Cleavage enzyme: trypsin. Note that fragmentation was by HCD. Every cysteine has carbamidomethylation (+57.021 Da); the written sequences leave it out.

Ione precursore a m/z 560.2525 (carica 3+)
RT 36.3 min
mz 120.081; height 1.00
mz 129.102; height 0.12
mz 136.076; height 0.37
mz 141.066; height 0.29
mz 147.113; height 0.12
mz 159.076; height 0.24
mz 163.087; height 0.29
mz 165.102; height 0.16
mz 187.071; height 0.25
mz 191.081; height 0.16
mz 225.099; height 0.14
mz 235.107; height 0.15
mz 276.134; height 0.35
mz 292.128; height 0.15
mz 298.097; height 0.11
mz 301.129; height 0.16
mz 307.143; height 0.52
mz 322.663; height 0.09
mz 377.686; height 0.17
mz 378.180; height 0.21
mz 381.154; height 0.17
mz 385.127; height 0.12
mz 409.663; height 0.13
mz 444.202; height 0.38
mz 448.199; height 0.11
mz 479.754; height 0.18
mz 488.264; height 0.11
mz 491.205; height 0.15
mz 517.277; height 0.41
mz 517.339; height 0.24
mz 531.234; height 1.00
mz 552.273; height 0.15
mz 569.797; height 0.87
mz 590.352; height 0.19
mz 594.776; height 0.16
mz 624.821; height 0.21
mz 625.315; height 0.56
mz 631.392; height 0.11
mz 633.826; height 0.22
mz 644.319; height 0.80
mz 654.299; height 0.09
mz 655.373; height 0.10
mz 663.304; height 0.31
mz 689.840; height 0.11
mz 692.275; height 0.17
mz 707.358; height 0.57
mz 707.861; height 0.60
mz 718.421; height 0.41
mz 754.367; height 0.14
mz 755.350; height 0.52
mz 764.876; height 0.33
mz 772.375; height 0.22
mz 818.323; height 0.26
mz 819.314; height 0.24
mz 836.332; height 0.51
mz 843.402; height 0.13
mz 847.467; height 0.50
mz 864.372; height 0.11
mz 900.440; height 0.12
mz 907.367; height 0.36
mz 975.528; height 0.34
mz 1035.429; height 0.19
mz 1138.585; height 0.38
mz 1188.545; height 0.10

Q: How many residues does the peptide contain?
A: Number of residues: 14.

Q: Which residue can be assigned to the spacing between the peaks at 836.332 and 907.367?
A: The gap amounts to 71.035; the matching residue is alanine (A) at residue mass 71.037.

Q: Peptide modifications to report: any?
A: Yes, report carbamylation on the N-terminus.

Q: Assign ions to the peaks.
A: 120.081 imm. F | 129.102 y1-H2O | 136.076 imm. Y | 147.113 y1 | 163.087 a1 | 191.081 b1 | 225.099 internal HS | 298.097 internal HC | 301.129 internal YH | 307.143 y2 | 322.663 y5++ | 377.686 y6-H2O++ | 378.180 y6-NH3++ | 381.154 b6-H2O++ | 385.127 internal SHC | 409.663 b7-H2O++ | 444.202 y3 | 491.205 b3 | 531.234 y4 | 594.776 y11++ | 644.319 y5 | 654.299 y12-H2O++ | 663.304 y12++ | 692.275 b5 | 754.367 y6-H2O | 755.350 y6-NH3 | 772.375 y6 | 818.323 b7-H2O | 819.314 b7-NH3 | 836.332 b7 | 900.440 y8 | 907.367 b8 | 1035.429 b9 | 1188.545 y11

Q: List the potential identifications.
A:
1) [Carbamyl]-FYHSNSGAQLSHCK | confident

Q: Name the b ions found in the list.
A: b1, b3, b5, b7, b8 and b9.

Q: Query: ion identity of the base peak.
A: Ion: imm. F. m/z: 120.081. Corresponds to the immonium ion of phenylalanine.

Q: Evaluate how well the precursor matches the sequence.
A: The mass error is +2.3 ppm, as the calculated m/z is 560.2512.